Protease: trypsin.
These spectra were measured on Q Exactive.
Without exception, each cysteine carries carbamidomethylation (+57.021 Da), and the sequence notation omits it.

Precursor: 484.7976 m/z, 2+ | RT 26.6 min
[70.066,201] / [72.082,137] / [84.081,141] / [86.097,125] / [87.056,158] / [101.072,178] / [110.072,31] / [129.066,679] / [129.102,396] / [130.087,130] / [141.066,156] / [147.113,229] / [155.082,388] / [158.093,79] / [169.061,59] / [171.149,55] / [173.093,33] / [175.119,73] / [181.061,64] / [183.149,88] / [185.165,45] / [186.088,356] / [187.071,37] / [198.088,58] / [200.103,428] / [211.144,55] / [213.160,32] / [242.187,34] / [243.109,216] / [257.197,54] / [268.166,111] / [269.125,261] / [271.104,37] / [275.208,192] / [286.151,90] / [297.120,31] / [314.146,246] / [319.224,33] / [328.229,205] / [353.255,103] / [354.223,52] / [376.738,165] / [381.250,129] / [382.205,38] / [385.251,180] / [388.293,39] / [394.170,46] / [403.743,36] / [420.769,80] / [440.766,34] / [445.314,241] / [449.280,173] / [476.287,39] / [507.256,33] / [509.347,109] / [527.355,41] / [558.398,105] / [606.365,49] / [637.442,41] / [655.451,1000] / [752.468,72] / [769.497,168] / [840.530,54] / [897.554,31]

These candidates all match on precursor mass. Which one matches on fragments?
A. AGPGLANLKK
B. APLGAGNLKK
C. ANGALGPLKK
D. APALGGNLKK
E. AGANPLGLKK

Answer: E

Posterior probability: 99%
Assigned peaks: y1 +K at 147.113, y2 +K at 275.208, y3 +L at 388.293, y4 +G at 445.314, y5 +L at 558.398, y6 +P at 655.451, y6^2 at 328.229, y7 +N at 769.497, y7^2 at 385.251, y8 +A at 840.530, y8^2 at 420.769, y9 +G at 897.554, y9^2 at 449.280, b2 +AG at 129.066, b3 +A at 200.103, b4 +N at 314.146, y1-H2O at 129.102, y1-NH3 at 130.087, y2-H2O at 257.197, y7-NH3 at 752.468, y7-NH3^2 at 376.738, y9-NH3^2 at 440.766, b4-NH3 at 297.120, b5-NH3 at 394.170, b6-NH3 at 507.256, a2 at 101.072, a4 at 286.151, p-NH3^2 at 476.287, internal AN-CO at 158.093, internal PL-CO at 183.149, internal AN at 186.088, internal PL at 211.144, internal LK at 242.187, internal GAN at 243.109, internal PLG at 268.166, internal PLGL at 381.250, internal PLGLK at 509.347, imm. P at 70.066, imm. K-NH3 at 84.081, imm. L/I at 86.097, imm. N at 87.056